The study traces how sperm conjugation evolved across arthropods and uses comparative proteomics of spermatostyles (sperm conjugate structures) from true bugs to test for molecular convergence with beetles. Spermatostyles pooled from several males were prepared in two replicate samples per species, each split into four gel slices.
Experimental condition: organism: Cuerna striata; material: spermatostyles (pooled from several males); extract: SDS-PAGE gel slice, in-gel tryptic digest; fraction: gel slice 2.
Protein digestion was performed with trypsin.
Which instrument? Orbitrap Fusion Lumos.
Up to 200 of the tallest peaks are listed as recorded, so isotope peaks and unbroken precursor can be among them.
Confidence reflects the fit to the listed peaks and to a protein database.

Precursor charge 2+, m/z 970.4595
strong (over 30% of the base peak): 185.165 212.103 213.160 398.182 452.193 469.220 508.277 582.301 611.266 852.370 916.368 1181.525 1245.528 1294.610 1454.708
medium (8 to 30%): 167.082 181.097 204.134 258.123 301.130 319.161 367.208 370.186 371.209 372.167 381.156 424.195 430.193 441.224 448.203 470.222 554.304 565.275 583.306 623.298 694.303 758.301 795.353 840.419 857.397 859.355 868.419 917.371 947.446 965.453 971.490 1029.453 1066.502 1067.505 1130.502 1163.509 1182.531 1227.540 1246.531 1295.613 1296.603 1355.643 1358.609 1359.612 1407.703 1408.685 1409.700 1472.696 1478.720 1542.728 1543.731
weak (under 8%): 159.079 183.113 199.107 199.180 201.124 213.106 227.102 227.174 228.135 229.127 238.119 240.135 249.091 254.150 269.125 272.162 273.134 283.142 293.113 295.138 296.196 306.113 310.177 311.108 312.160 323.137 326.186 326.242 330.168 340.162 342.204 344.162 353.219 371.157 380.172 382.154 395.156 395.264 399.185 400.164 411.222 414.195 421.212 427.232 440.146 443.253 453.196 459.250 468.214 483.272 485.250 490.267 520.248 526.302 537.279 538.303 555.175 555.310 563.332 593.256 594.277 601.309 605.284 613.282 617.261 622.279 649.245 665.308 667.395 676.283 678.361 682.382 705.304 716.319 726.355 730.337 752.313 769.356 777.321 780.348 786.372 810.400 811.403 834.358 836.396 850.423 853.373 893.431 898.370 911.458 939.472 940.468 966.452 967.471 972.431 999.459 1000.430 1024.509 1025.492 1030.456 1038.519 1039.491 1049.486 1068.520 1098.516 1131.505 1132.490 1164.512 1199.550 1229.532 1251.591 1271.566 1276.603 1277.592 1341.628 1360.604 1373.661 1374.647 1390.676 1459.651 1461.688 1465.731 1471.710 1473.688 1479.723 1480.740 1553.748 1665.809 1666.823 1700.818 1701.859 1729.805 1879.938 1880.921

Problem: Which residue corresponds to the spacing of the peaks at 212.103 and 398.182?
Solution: Between the peaks lies a gap of 186.079, matching tryptophan (W), for which the residue mass is 186.079.

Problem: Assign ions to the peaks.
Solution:
199.180,int(LI-CO)
204.134,y2
212.103,b2
213.106,b2 13C
227.174,int(LI)
249.091,int(TM[+15.9949])
254.150,int(TLG-H2O)
258.123,int(WA)
272.162,int(TLG)
273.134,int(NW-CO)
293.113,int(YE)
301.130,int(NW)
306.113,int(GTM[+15.9949])
311.108,int(M[+15.9949]Y)
319.161,y3
330.168,int(IDT)
342.204,int(LID)
370.186,a3
371.209,int(WAL)
372.167,int(NWA)
380.172,b3-H2O
381.156,b3-NH3
398.182,b3
399.185,b3 13C
430.193,y4-H2O
440.146,int(M[+15.9949]YE)
441.224,a4
448.203,y4
452.193,b4-NH3
453.196,b4-NH3 13C
469.220,b4
470.222,b4 13C
485.250,int(NWAL)
554.304,a5
555.175,int(M[+15.9949]YED)
555.310,a5 13C
565.275,b5-NH3
582.301,b5
583.306,b5 13C
593.256,y5-H2O
611.266,y5
678.361,b6-NH3
694.303,y6-CH4SO
758.301,y6
795.353,y7-CH4SO
852.370,y8-CH4SO
853.373,y8-CH4SO 13C
859.355,y7
911.458,b8
916.368,y8
917.371,y8 13C
965.453,y9-CH4SO
966.452,y9-CH4SO 13C
1029.453,y9
1030.456,y9 13C
1066.502,y10-CH4SO
1067.505,y10-CH4SO 13C
1130.502,y10
1131.505,y10 13C
1181.525,y11-CH4SO
1182.531,y11-CH4SO 13C
1245.528,y11
1246.531,y11 13C
1294.610,y12-CH4SO
1295.613,y12-CH4SO 13C
1358.609,y12
1359.612,y12 13C
1407.703,y13-CH4SO
1471.710,y13
1542.728,y14
1543.731,y14 13C
1729.805,b16-CH4SO

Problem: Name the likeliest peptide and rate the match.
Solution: PNWALIDTLGTM[+15.9949]YEDGK
Estimated confidence: 98%
Lower-ranked matches: none close

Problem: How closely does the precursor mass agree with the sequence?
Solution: Using the theoretical m/z of 970.4589, one obtains an error of +0.6 ppm.